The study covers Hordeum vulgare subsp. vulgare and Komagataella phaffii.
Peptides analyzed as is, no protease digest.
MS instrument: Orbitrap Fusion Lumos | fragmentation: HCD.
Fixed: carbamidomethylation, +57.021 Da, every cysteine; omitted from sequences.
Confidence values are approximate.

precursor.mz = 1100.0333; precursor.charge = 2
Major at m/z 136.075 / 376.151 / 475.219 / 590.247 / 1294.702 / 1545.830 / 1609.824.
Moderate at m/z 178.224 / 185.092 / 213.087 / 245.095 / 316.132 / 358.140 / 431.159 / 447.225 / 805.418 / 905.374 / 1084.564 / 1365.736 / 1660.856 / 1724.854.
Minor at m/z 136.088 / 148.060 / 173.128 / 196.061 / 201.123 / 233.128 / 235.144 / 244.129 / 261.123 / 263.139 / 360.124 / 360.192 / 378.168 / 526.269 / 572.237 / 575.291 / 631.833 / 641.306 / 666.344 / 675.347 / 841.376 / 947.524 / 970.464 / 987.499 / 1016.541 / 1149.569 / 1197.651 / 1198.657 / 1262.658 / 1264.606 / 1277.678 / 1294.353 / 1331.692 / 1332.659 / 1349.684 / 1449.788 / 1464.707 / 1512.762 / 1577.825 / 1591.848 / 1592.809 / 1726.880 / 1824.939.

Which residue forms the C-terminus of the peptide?
Glutamate, E.

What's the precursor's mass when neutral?
The value is 2198.052 Da, the product of (m/z − 1.00728) and 2.

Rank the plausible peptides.
* DPYVDPM(ox)APLPRSGPEISIE [0.99]

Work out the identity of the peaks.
{"136.075": "imm Y", "148.060": "y1", "173.128": "internal IS-CO", "185.092": "a2", "201.123": "internal IS", "213.087": "b2", "233.128": "internal PY-CO", "235.144": "internal YV-CO", "245.095": "internal PM(ox)", "261.123": "internal PY", "263.139": "internal YV", "316.132": "internal PM(ox)A", "358.140": "b3-H2O", "360.124": "internal DPM(ox)", "360.192": "internal PYV", "376.151": "b3", "378.168": "internal YVD", "431.159": "internal DPM(ox)A", "447.225": "a4", "475.219": "b4", "526.269": "internal PM(ox)APL", "572.237": "b5-H2O", "590.247": "b5", "805.418": "y15(2+)", "841.376": "b8-CH4SO", "905.374": "b8", "1084.564": "y10", "1197.651": "y11", "1198.657": "y11 M+1", "1277.678": "y12-NH3", "1294.702": "y12", "1365.736": "y13", "1512.762": "y14", "1545.830": "y15-CH4SO", "1592.809": "y15-NH3", "1609.824": "y15", "1660.856": "y16-CH4SO", "1724.854": "y16"}

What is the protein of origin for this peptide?
Beta-amylase (Bmyl, A0A649UJ23, Hordeum vulgare), residues 446 to 465; it is shared, with other genes numbering 2.